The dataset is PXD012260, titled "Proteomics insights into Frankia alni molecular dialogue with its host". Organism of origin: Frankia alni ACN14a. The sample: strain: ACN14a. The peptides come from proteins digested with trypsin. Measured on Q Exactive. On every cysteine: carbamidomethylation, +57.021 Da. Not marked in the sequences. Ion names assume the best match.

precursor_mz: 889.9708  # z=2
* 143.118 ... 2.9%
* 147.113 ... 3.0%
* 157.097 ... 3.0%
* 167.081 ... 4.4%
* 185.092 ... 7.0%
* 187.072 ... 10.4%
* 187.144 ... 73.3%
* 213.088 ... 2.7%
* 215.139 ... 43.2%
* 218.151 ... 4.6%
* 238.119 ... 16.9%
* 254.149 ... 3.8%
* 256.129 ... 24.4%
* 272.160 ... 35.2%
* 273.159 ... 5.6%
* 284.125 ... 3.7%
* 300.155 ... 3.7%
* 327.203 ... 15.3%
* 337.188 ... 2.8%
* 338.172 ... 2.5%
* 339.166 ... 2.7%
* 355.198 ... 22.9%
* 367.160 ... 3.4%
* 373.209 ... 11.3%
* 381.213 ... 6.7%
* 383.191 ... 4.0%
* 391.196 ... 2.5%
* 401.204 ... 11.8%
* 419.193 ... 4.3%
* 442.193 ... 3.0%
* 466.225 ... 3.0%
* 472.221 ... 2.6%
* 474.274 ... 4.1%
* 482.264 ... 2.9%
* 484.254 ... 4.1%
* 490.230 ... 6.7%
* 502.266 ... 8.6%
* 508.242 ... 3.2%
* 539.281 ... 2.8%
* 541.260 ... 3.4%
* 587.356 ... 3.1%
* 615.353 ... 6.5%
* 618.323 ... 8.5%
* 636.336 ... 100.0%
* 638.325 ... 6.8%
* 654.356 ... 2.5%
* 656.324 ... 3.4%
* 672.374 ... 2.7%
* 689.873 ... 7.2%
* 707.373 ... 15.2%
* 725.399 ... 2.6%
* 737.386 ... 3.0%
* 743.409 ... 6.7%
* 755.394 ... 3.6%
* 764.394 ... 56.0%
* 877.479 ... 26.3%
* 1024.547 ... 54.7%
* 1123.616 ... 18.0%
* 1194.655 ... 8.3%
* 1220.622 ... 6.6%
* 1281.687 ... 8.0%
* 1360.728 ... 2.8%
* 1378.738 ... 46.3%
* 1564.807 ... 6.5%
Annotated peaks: 147.113 is y1 +K | 218.151 is y2 +A | 381.213 is y3 +Y | 482.264 is y4 +T | 539.281 is y5 +G | 636.336 is y6 +P | 707.373 is y7 +A | 764.394 is y8 +G | 877.479 is y9 +L | 1024.547 is y10 +F | 1123.616 is y11 +V | 1194.655 is y12 +A | 1281.687 is y13 +S | 1378.738 is y14 +P | 689.873 is y14^2 | 1564.807 is y16 +GE | 215.139 is b2 +TL | 272.160 is b3 +G | 401.204 is b4 +E | 656.324 is b7 +PSA | 755.394 is b8 +V | 618.323 is y6-H2O | 1360.728 is y14-H2O | 254.149 is b3-H2O | 383.191 is b4-H2O | 737.386 is b8-H2O | 187.144 is a2 | 373.209 is a4 | 157.097 is int. PS-CO | 167.081 is int. PS-H2O | 185.092 is int. PS | 187.072 is int. GE | 238.119 is int. PSA-H2O | 256.129 is int. PSA | 284.125 is int. GEP | 300.155 is int. LGE | 355.198 is int. PSAV | 419.193 is int. PGTY | 490.230 is int. PGTYA | 502.266 is int. PSAVF | 615.353 is int. PSAVFL
Potential peptides:
  TLGEPSAVFLGAPGTYAK (prob. 99%)
Precursor mass error: +1.1 ppm
Cleavages seen: 16 of 17
Protein: Electron transfer flavoprotein alpha-subunit (Alpha-ETF) (Electron transfer flavoprotein large subunit) (ETFLS) (FRAAL5877, Q0RDG7)
Protein positions: 28-45